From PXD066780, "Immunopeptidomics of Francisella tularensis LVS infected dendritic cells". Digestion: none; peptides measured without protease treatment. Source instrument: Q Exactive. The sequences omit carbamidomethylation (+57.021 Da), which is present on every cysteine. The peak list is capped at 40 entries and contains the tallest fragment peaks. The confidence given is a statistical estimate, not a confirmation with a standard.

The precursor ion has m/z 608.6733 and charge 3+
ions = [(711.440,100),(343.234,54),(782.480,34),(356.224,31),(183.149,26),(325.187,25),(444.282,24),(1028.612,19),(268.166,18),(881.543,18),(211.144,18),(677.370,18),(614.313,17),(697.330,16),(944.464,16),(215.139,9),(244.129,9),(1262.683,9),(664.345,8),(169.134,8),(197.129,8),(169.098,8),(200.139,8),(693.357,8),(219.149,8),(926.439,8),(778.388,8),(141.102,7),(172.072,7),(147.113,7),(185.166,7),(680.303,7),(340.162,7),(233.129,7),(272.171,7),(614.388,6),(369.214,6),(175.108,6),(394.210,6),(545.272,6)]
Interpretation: NGNPLNSVFVAPAVTPVK (confidence 99%)
Modifications: none; Monoisotopic mass: 1822.9941 Da; Precursor error: +2.2 ppm; Matched intensity: 75%; Protein's organism: Mus musculus; Residues whose order the peaks leave open: N1-G2, N3-S7, A13-V14, P16-V17
Interpreted peaks:
147.11,y1
343.23,y3
444.28,y4
614.39,y6
711.44,y7
356.22,y7^2+
782.48,y8
881.54,y9
1028.61,y10
172.07,b2
697.33,b7
680.30,b7-NH3
778.39,b8-H2O
926.44,b9-NH3
141.10,AP-CO internal
169.10,AP internal
169.13,PV-CO internal
183.15,PL-CO internal
197.13,PV internal
211.14,PL internal
268.17,VAP internal
325.19,NPL internal
369.21,PAVT internal